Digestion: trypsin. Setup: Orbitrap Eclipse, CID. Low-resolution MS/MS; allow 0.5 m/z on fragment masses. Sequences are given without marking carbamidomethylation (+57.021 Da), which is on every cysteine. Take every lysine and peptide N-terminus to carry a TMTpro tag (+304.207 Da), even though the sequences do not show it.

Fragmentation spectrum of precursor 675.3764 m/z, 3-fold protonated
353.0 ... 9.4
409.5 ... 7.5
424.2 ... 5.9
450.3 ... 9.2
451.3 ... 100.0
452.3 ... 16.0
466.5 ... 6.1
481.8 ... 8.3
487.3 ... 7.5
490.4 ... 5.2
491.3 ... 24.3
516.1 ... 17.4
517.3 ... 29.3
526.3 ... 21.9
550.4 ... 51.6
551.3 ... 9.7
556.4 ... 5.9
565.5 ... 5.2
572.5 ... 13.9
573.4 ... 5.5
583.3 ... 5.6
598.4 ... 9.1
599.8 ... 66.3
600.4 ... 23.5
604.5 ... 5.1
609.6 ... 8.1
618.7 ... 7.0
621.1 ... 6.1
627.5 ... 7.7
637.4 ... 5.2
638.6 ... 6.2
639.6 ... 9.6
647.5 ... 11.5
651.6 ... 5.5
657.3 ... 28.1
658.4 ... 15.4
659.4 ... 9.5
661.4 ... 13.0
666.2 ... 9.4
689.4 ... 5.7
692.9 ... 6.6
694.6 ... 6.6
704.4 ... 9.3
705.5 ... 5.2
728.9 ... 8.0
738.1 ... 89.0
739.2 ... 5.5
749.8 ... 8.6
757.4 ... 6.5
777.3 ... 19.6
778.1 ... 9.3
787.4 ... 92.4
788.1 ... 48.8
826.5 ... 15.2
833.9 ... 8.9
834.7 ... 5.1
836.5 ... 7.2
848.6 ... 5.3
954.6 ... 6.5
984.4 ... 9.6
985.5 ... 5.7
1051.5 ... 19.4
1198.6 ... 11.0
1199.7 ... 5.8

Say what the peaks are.
| m/z | ion |
|---|---|
| 451.3 | y1 |
| 452.3 | y1+i |
| 481.8 | b6-H2O(2+) |
| 487.3 | y5(2+) |
| 491.3 | b1 |
| 517.3 | b7-H2O(2+) |
| 526.3 | b7(2+) |
| 550.4 | y2 |
| 551.3 | y2+i |
| 599.8 | b8(2+) |
| 661.4 | a3 or y3-H2O |
| 689.4 | b3 |
| 728.9 | b10-H2O(2+) |
| 738.1 | b10(2+) |
| 787.4 | b11(2+) |
| 826.5 | y4 |
| 836.5 | b4 |
| 1051.5 | b7 |
| 1198.6 | b8 |
| 1199.7 | b8+i |

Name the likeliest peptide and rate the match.
WPTFGSAFFEVK
Probability: 99%

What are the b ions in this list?
b1, b3, b4, b7, b8, b10 and b11.

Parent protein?
Unconventional myosin-VIIa (MYO7A, Q13402), residues 2107 to 2118; it is shared, with other genes numbering 1.

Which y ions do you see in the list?
y1, y2, y4 and y5.